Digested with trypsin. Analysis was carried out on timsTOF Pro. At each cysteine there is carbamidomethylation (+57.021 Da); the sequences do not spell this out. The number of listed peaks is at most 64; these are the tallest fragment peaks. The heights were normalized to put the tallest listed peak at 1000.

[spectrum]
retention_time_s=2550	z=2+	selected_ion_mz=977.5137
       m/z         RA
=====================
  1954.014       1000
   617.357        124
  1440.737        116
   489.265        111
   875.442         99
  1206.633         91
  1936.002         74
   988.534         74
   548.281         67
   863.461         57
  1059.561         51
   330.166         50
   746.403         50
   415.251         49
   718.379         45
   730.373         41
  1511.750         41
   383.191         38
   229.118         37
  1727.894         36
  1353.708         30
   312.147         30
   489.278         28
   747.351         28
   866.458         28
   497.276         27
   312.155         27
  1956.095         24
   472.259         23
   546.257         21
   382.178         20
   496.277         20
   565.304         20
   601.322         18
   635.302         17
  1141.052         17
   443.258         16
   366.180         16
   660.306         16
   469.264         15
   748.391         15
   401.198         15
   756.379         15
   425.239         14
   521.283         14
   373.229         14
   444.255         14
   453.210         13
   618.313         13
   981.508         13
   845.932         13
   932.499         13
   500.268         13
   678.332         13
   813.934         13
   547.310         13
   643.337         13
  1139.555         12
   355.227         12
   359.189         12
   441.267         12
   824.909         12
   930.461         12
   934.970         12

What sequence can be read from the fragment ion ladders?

For precursor m/z 977.5137 and charge 2+: neutral mass 1953.013 Da.

y series read C-terminus first; origin at water plus a proton (19.018):
y 489.265: +470.247 = an open gap
y 617.357: +128.092 = K
y 746.403: +129.046 = E
y 875.442: +129.039 = E
y 988.534: +113.092 = L/I
y 1059.561: +71.027 = A
y 1206.633: +147.072 = F
y 1353.708: +147.075 = F
y 1440.737: +87.029 = S
Subtract the last y ion from the whole peptide (MH+): 513.28 = an open gap

Series: b; read from: N-terminus; start: a proton (1.007):
b2 229.118: +228.111 = a mass that would fit D + L/I, or E + V, or M + P
b3 330.166: +101.048 = T
b4 443.258: +113.092 = L/I
b6 601.322: +158.064 = a mass that would fit A + S, or G + T
b7 748.391: +147.069 = F

b 443.258 plus y 1440.737 differs from the neutral mass plus two protons by 71.03 = A

Together the steps give [gap 228.111]TLASFFALEEK[gap 470.247], with each open stretch written as its mass. Mass does not tell L from I, so L stands for either.

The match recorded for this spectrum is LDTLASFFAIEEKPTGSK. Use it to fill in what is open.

- LD: calculated 228.111, observed 228.111
- PTGSK: calculated 470.249, observed 470.247
Whole peptide: calculated 1953.010 Da, measured 1953.013.

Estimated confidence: confident, 99%
Explained peaks:
b2 229.118
b3-H2O 312.155
b3 330.166
FFA internal 366.180
SFF internal 382.178
a4 415.251
b4-H2O 425.239
b4 443.258
ASFF internal 453.210
y5 489.265
b5-H2O 496.277
IEEK internal 500.268
y10-H2O²⁺ 521.283
b6 601.322
y6 617.357
b7-H2O 730.373
y7 746.403
b7 748.391
y14²⁺ 756.379
y16²⁺ 863.461
y8 875.442
y9 988.534
y10 1059.561
y11 1206.633
y12 1353.708
y13 1440.737
y14 1511.750
parent 1954.014